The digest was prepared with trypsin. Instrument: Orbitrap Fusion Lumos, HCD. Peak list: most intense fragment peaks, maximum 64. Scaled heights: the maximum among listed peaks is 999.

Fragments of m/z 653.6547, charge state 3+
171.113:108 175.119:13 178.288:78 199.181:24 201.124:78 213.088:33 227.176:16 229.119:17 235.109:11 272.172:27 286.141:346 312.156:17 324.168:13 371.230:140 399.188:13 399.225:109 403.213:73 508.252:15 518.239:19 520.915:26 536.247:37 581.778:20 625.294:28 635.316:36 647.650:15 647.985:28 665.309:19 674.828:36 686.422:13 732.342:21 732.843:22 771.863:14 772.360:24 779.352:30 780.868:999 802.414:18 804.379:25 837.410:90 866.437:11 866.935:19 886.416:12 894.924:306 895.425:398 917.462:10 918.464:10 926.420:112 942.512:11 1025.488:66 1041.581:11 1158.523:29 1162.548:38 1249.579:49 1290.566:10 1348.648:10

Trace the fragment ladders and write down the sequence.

Precursor: m/z 653.6547; charge: 3+; neutral mass: 1957.942 Da.

y series | from C-terminus | start H2O + H+ (19.018):
y1 175.119: +156.101 = R
y2 272.172: +97.053 = P
y3 403.213: +131.041 = M
y4 518.239: +115.026 = D
y5 665.309: +147.070 = F
y6 779.352: +114.043 = N
y7 926.420: +147.068 = F
y8 1025.488: +99.068 = V
y9 1162.548: +137.060 = H
y10 1249.579: +87.031 = S
y11 1348.648: +99.069 = V
Whole peptide (MH+) minus the last y ion: 610.30 = a gap (residues unknown)

b fragments, read from the N-terminus, starting with one proton (1.007):
b2 171.113: +170.106 = a gap that could be A + V, or G + L/I
b3 286.141: +115.028 = D
b4 399.225: +113.084 = L/I

Joining the ladders at b 399.225 and y 1348.648: 212.08 = a gap that could be D + P

So far the sequence reads (170.106 Da)DL(212.08 Da)VSHVFNFDMPR, with masses in place of the unread parts. L stands for leucine or isoleucine, which have the same mass.

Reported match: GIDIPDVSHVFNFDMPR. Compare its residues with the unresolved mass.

- GI: calculated 170.106, observed 170.106
- PD: calculated 212.080, observed 212.08
The whole peptide comes to 1957.936 Da, against 1957.942 measured.

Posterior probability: 99%
Annotation: 171.113: b2, 175.119: y1, 201.124: internal ID-CO, 213.088: internal PD, 229.119: internal ID, 272.172: y2, 286.141: b3, 312.156: internal PDV, 324.168: internal VSH, 371.230: a4, 399.188: internal PDVS, 399.225: b4, 403.213: y3, 508.252: internal VFNF, 518.239: y4, 536.247: internal PDVSH, 581.778: y9++, 625.294: y10++, 635.316: internal PDVSHV, 647.650: precursor-H2O+++, 647.985: precursor-H2O+++ 13C, 665.309: y5, 674.828: y11++, 732.342: y12++, 732.843: y12++ 13C, 771.863: y13-H2O++, 772.360: y13-NH3++, 779.352: y6, 780.868: y13++, 837.410: y14++, 886.416: y15-NH3++, 894.924: y15++, 895.425: y15++ 13C, 926.420: y7, 1025.488: y8, 1162.548: y9, 1249.579: y10, 1348.648: y11